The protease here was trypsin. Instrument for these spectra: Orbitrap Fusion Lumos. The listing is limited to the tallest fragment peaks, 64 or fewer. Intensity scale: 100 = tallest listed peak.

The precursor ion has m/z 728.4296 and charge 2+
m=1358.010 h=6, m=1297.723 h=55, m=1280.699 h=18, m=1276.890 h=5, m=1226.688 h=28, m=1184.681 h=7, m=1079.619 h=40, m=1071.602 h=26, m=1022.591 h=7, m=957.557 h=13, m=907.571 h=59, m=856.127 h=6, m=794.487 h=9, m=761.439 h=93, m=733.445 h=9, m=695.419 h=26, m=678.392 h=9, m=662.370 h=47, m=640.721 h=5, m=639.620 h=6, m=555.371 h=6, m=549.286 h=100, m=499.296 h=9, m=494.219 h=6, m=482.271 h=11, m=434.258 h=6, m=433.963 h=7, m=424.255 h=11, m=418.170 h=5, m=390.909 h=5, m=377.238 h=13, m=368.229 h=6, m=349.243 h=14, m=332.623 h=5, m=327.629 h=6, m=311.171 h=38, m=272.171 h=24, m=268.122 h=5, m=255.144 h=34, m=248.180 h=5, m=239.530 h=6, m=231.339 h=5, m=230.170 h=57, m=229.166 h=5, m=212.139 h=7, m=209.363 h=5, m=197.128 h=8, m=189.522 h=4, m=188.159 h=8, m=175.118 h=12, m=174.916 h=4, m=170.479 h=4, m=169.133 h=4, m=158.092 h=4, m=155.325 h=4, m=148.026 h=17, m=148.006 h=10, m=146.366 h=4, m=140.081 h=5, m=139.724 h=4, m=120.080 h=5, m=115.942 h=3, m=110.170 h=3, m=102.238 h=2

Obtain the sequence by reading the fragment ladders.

The precursor ion (m/z 728.4296, charge 2+) has a neutral mass of 1454.845 Da.

Here is the y series, read from the C-terminus and starting from water plus a proton (19.018):
y1 175.118: +156.100 = R
y2 272.171: +97.053 = P
y4 499.296: +227.125 = a gap that could be A + R, or L/I + N, or Q + V
y6 695.419: +196.123 = a gap that could be P + V
y7 794.487: +99.068 = V
y8 907.571: +113.084 = L/I
y9 1022.591: +115.020 = D
y10 1079.619: +57.028 = G
MH+ - last y ion: 376.23 = F with the terminal +229.16

b series | from N-terminus | start H+ (1.007):
b1 377.238: +376.231 = F with the terminal +229.16
b2 434.258: +57.020 = G
b3 549.286: +115.028 = D
b4 662.370: +113.084 = L/I
b5 761.439: +99.069 = V
b7 957.557: +196.118 = a gap that could be P + V
b8 1071.602: +114.045 = N
b9 1184.681: +113.079 = L/I
(MH+ - H2O) less the final b ion: 253.16 = a gap that could be P + R

That gives [TMT6plex]-FGDLV[gap 196.118]NLPR; these steps do not settle the rest. L is written for L/I.

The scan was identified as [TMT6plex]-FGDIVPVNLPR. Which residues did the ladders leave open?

196.118: PV, 196.121 by calculation
Calculated mass 1454.845 Da; observed 1454.845 Da.

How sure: 0.99
Fragment ions: 175.12 y1 | 272.17 y2 | 499.30 y4 | 695.42 y6 | 794.49 y7 | 907.57 y8 | 1022.59 y9 | 1079.62 y10 | 377.24 b1 | 434.26 b2 | 549.29 b3 | 662.37 b4 | 761.44 b5 | 957.56 b7 | 1071.60 b8 | 1184.68 b9 | 158.09 y1-NH3 | 255.14 y2-NH3 | 368.23 y3-NH3 | 482.27 y4-NH3 | 678.39 y6-NH3 | 349.24 a1 | 733.45 a5 | 169.13 int(VP-CO) | 197.13 int(VP) | 311.17 int(PVN) | 424.26 int(PVNL) | 120.08 imm F | 230.17 cleaved tag